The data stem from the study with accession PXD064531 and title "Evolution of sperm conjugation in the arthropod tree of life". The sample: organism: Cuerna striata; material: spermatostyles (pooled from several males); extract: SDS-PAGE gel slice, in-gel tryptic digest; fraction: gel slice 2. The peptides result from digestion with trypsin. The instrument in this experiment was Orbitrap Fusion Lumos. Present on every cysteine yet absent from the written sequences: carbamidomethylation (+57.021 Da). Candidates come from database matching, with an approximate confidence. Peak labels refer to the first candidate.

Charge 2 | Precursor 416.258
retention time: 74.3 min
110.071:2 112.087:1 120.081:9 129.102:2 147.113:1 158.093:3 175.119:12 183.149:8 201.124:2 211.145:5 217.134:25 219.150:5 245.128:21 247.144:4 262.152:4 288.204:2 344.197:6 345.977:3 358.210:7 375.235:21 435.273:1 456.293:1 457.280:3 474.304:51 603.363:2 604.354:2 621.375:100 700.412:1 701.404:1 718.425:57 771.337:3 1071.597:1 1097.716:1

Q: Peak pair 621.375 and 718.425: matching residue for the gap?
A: Gap of 97.050 observed, consistent with residue mass 97.053 for proline (P).

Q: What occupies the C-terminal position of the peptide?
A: Arginine (R).

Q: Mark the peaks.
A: 175.119: y1, 262.152: y2, 375.235: y3, 474.304: y4, 621.375: y5, 718.425: y6, 211.145: b2, 358.210: b3, 457.280: b4, 158.093: y1-NH3, 245.128: y2-NH3, 456.293: y4-H2O, 603.363: y5-H2O, 700.412: y6-H2O, 701.404: y6-NH3, 183.149: a2, 201.124: internal LS, 219.150: internal FV-CO, 247.144: internal FV, 344.197: internal PFV, 112.087: imm. R-NH3, 120.081: imm. F

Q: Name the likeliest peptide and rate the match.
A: LPFVLSR, 99%

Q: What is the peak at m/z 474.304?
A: The ion observed at m/z 474.304 is y4. It represents the last 4 residues (VLSR), charge 1+.

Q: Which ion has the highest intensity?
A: The annotation at m/z 621.375 is y5, which stands for the last 5 residues (FVLSR), charge 1+.

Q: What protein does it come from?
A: Uncharacterized protein (g.26504, A0A1B6G775, Cuerna arida), residues 32 to 38.